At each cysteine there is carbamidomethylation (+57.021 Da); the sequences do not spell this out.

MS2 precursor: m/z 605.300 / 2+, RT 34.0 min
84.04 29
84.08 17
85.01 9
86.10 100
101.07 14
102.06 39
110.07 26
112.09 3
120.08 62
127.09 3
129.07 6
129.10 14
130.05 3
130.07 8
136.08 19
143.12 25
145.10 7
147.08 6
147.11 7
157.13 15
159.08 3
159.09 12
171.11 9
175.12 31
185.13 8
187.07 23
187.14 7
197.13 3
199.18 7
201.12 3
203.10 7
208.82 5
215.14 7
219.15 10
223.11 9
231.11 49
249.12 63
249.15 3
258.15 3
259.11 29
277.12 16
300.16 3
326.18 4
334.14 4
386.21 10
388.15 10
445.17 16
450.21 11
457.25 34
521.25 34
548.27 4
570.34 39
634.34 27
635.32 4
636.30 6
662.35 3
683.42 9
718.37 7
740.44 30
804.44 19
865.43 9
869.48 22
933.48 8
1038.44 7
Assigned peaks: 86.10 imm(L/I), 249.12 a2, 120.08 imm(F), 570.34 y5-CH4SO, 102.06 a1, 521.25 y4, 457.25 y4-CH4SO, 175.12 y1, 740.44 y7-CH4SO, 259.11 b2-H2O, 84.04 imm(E-H2O), 634.34 y5, 143.12 int GL-CO, 187.07 int EG, 869.48 y8-CH4SO, 804.44 y7, 277.12 b2, 445.17 b4-H2O, 157.13 int LA-CO, 101.07 imm(Q), 450.21 y3, 388.15 b3-H2O, 386.21 y3-CH4SO, 171.11 int GL, 683.42 y6-CH4SO, 185.13 int LA, 933.48 y8, 334.14 int FEG, 159.08 int EG-CO, 300.16 int EGL, 112.09 imm(R-NH3), 258.15 y2-CH4SO
Peptide: EFEGLLAQM(ox)R
P(correct): 0.99
Calculated mass: 1208.5860 Da | Explained intensity: 72% | Bonds covered: 6 of 9 | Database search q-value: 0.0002 | Protein match: LIM and calponin homology domains-containing protein 1 (LIMCH1, Q9UPQ0) | Position in protein: 152-161 | Protein's organism: Homo sapiens | Order taken from the database: E1-F2, G4-L5, Q8-M9

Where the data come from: The sample analysed here came from Homo sapiens. The sample was digested using trypsin. Acquisition: HCD on Q Exactive HF.